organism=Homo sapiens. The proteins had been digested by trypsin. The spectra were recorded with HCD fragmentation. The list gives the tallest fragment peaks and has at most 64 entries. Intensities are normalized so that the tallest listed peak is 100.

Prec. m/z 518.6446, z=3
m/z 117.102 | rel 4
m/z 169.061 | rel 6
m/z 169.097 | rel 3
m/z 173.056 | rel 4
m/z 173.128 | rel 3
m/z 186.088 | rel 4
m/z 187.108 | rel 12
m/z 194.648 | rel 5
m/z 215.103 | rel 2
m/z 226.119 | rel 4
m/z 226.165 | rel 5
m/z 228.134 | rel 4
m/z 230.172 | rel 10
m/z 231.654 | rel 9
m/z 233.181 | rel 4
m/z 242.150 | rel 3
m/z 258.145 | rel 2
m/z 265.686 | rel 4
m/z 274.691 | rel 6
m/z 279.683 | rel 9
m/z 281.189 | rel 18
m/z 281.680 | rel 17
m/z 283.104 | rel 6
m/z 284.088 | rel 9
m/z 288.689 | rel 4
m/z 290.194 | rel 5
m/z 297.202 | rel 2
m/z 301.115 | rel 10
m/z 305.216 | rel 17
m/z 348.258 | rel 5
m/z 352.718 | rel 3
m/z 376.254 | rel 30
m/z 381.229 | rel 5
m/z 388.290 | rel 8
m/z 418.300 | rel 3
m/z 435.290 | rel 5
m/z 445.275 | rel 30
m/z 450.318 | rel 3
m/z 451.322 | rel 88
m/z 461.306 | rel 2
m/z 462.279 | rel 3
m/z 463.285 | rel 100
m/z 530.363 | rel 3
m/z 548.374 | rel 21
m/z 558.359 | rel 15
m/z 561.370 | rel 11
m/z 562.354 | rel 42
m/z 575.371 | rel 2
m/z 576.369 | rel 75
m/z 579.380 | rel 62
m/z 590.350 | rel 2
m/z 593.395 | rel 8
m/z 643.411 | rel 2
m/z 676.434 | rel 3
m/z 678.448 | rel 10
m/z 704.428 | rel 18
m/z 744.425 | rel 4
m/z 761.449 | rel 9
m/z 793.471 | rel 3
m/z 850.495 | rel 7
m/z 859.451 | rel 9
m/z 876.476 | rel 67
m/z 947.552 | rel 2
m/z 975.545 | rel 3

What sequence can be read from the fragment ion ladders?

For the precursor at m/z 518.6446 in charge state 3+, the neutral mass is 1552.912 Da.

From the C-terminus, the y series, with water plus one proton (19.018) as its origin:
y1 451.322: +432.304 = K(+304.21)
y2 579.380: +128.058 = Q
y3 678.448: +99.068 = V
y4 793.471: +115.023 = D
y5 850.495: +57.024 = G
From the last y ion up to MH+: 703.42 = an unresolved gap

The b series is read from the N-terminus and starts from a proton (1.007):
b1 376.254: +375.247 = A with the terminal +304.21
b2 463.285: +87.031 = S
b3 576.369: +113.084 = L/I
b4 704.428: +128.059 = Q
b5 761.449: +57.021 = G
b6 876.476: +115.027 = D
b7 975.545: +99.069 = V
What remains between the final b ion and the whole peptide (MH+, less water)? 560.36 = possibly K(+304.21) + Q

For the matched peptide, [+304.2071]-ASLQGDVQK[+304.2071], the calculated mass is 1552.907 Da. Caveat: nothing in these steps tells L from I.

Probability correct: 99%
Peak annotations:
173.056 internal GD
186.088 internal QG
187.108 internal DV-CO
215.103 internal DV
226.165 y1++
228.134 internal VQ
242.150 internal LQ
281.680 y2-NH3++
290.194 y2++
301.115 internal QGD
305.216 whole tag
348.258 a1
376.254 b1
435.290 a2
445.275 b2-H2O
451.322 y1
463.285 b2
548.374 a3
558.359 b3-H2O
561.370 y2-H2O
562.354 y2-NH3
576.369 b3
579.380 y2
676.434 a4
678.448 y3
704.428 b4
744.425 b5-NH3
761.449 b5
793.471 y4
850.495 y5
859.451 b6-NH3
876.476 b6
947.552 a7
975.545 b7